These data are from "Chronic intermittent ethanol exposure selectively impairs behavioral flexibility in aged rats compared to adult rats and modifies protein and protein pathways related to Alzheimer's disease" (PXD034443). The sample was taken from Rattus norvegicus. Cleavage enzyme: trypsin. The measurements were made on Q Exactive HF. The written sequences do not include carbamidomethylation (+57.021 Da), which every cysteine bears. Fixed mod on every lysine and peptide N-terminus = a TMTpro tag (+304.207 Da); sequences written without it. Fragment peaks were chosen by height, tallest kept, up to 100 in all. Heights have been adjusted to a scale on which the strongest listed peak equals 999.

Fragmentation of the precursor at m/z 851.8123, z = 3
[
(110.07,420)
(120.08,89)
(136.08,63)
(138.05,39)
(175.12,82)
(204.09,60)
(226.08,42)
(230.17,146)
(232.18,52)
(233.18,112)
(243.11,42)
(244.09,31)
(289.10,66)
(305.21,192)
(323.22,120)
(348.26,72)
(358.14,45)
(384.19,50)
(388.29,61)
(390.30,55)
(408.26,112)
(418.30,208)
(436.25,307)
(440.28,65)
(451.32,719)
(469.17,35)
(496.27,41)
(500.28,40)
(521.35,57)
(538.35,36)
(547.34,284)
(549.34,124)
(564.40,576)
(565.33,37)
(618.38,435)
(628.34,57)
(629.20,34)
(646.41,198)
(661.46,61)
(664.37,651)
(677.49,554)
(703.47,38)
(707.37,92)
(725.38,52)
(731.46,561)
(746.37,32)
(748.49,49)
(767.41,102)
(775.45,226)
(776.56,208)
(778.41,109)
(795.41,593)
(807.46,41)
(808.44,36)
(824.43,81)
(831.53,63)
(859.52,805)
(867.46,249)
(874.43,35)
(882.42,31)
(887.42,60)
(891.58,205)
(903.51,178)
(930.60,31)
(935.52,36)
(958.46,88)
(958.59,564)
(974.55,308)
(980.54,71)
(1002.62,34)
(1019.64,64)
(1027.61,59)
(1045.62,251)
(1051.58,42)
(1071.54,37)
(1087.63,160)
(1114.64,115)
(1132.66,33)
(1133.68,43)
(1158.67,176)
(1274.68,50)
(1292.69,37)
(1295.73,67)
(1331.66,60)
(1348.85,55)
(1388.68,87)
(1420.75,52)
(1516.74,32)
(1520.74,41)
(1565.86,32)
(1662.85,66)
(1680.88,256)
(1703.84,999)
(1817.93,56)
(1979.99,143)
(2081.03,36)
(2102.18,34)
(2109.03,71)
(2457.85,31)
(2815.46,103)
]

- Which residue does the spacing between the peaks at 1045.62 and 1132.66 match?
  The interval measures 87.04 and matches serine (S), residue mass 87.03.

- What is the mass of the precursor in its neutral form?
  First m/z − 1.00728, then × 3: 2552.415 Da.

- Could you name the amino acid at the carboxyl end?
  K = lysine.

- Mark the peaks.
  internal QN 243.11
internal QD 244.09
internal CQ 289.10
intact tag 305.21
internal NQD 358.14
a1 390.30
b1 418.30
y1 451.32
b2 547.34
y2 564.40
b3 618.38
y3 677.49
a4 703.47
b4 731.46
y4 776.56
a5 831.53
b5 859.52
y5 891.58
a6 930.60
b6 958.59
y6-NH3 1002.62
y6 1019.64
b7-H2O 1027.61
b7 1045.62
b8-H2O 1114.64
b8 1132.66
y7 1133.68
b9-H2O 1274.68
b9 1292.69
b10 1420.75
b12 1662.85

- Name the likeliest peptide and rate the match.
  IEALQVSSCQNQDVLLK
Assignment confidence: high, 99%

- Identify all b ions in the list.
  b1, b2, b3, b4, b5, b6, b7, b8, b9, b10 and b12.

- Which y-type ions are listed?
  y1, y2, y3, y4, y5, y6 and y7.

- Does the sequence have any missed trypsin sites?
  There are none.

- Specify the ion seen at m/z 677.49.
  What appears at m/z 677.49 is y3, namely the last 3 residues (LLK), charge 1+.